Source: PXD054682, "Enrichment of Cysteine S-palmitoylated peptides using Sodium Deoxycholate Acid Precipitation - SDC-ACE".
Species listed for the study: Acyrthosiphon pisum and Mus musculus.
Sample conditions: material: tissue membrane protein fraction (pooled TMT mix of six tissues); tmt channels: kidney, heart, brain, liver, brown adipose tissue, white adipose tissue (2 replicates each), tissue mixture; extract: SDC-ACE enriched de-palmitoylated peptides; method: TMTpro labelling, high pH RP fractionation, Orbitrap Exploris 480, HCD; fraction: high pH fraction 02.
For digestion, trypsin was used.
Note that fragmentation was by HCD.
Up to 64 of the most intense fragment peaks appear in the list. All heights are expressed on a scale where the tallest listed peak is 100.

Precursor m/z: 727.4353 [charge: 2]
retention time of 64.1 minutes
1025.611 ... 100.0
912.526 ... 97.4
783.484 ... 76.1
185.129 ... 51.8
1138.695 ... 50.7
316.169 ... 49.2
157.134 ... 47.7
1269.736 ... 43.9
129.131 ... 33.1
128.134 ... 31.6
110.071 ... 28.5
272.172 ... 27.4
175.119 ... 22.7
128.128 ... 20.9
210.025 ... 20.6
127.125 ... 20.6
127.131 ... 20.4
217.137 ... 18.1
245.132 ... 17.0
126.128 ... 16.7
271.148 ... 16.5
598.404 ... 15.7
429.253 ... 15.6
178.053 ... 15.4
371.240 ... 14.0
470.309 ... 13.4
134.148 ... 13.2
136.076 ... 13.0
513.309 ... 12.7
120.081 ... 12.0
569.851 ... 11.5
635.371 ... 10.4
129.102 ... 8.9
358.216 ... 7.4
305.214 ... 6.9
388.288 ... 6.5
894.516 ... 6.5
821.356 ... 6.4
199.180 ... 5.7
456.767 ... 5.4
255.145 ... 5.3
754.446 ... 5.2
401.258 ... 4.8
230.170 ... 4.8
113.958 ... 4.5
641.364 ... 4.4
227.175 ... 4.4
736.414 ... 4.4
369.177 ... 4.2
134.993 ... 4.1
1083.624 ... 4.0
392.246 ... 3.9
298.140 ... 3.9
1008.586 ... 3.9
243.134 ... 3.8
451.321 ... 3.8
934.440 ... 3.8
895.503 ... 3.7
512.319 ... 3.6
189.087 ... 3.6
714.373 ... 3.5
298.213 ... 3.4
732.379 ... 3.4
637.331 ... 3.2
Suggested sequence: AIMLLEGQKVVPR, 99%
Modifications: none; Elemental formula: C65H116N18O17S; Theoretical neutral mass: 1452.8487 Da; Share of listed intensity explained: 68%; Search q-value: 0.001; Protein: Epimerase family protein SDR39U1 (Sdr39u1, Q5M8N4); Position in protein: 258-270; Precursor neutral mass: 1452.856 Da; Residues whose order the peaks leave open: A1-I2, G7-Q8
Marked peaks:
a2: 157.134
y1: 175.119
b2: 185.129
internal LL-CO: 199.180
internal IM-CO: 217.137
internal LL: 227.175
internal LE: 243.134
internal IM: 245.132
y2-NH3: 255.145
y2: 272.172
b3: 316.169
internal IML: 358.216
y3: 371.240
y7++: 392.246
a4: 401.258
b4: 429.253
y8++: 456.767
y4: 470.309
y9++: 513.309
y10++: 569.851
y5: 598.404
y11++: 635.371
y7: 783.484
y8-H2O: 894.516
y8-NH3: 895.503
y8: 912.526
y9-NH3: 1008.586
y9: 1025.611
b10: 1083.624
y10: 1138.695
y11: 1269.736